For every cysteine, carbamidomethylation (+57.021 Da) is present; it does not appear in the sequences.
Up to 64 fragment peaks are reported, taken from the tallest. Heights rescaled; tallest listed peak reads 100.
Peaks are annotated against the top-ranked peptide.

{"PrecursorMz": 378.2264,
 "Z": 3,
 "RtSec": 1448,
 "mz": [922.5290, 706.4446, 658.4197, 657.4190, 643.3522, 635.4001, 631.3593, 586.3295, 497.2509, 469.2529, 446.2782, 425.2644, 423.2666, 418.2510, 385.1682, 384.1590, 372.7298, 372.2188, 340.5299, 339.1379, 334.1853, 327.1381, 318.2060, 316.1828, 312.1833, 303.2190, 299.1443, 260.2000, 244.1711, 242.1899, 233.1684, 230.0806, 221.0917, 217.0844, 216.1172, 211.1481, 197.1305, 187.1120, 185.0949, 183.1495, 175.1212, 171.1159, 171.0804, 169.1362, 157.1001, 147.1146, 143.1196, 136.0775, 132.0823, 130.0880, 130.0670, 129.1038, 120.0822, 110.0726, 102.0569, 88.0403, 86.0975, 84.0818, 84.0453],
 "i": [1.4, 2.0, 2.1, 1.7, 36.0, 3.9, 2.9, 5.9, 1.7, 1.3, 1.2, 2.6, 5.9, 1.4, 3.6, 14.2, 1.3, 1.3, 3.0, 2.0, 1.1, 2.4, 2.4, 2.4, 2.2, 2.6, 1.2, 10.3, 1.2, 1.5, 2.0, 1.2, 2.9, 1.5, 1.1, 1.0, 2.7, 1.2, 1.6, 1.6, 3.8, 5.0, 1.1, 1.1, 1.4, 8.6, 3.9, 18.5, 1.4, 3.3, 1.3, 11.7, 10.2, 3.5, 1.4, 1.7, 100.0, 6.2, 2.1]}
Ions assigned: 175.12 (y1 +R), 312.18 (y2 +H), 425.26 (y3 +L), 635.40 (y5 +PL), 318.21 (y5++), 706.44 (y6 +A), 418.25 (y7++ +E), 922.53 (y8 +S), 340.53 (y9+++ +P), 211.15 (b2 +IP), 183.15 (a2), 372.22 (precursor-H2O+++), 84.05 (immonium E-H2O), 86.10 (immonium L/I), 102.06 (immonium E), 110.07 (immonium H)
Best hit: IPSEAPLLHR (likely, 80%)

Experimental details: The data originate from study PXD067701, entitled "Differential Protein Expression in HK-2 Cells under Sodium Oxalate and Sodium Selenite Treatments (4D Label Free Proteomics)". This one is from Homo sapiens. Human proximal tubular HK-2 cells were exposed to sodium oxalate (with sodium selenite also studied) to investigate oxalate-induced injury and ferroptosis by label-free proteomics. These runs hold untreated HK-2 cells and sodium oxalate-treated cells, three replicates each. The sample: strain: HK-2; material: cells; treatment: sodium oxalate. The proteins were cleaved with trypsin. Fragment spectra were generated by HCD and measured on Q Exactive.